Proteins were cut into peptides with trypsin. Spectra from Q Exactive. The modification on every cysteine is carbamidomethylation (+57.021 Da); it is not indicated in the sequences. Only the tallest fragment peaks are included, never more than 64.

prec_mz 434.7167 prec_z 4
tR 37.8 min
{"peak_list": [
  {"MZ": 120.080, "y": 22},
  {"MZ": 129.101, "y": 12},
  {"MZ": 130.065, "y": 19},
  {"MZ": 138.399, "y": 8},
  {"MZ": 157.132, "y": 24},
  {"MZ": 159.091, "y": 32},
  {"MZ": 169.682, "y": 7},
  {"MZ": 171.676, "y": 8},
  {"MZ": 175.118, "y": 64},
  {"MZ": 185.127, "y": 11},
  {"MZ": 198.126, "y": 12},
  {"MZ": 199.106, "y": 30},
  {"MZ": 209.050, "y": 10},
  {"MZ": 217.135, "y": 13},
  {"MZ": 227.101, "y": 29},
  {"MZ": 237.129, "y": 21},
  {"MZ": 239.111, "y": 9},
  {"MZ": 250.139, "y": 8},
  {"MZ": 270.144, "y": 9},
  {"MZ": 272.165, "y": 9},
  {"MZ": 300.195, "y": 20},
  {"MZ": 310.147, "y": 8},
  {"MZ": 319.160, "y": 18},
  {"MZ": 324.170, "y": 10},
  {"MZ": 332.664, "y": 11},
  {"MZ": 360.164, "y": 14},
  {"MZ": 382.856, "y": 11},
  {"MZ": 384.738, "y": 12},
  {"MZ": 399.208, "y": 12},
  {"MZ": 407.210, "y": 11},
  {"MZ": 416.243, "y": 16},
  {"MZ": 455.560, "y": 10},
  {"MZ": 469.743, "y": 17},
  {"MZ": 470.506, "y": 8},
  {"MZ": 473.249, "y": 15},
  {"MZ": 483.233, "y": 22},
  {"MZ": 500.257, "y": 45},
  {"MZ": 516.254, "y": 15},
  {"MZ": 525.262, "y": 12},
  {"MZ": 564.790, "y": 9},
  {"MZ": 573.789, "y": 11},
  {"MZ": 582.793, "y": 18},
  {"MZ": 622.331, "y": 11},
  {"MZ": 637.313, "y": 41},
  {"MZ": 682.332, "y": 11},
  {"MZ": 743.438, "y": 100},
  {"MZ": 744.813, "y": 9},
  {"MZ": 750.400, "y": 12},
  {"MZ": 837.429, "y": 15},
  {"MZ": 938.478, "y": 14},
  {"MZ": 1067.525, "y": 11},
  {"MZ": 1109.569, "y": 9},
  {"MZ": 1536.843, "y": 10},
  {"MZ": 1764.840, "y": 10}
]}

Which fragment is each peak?
m/z 159.091: imm. W
m/z 175.118: y1
m/z 319.160: y5 2+
m/z 399.208: y3
m/z 469.743: y8 2+
m/z 483.233: b5-H2O
m/z 500.257: y4
m/z 525.262: y9-H2O 2+
m/z 573.789: y10-H2O 2+
m/z 582.793: y10 2+
m/z 637.313: y5
m/z 750.400: y6
m/z 837.429: y7
m/z 938.478: y8
m/z 1067.525: y9

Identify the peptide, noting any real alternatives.
GGSWLAPETSLHTSHR
Posterior probability: 99%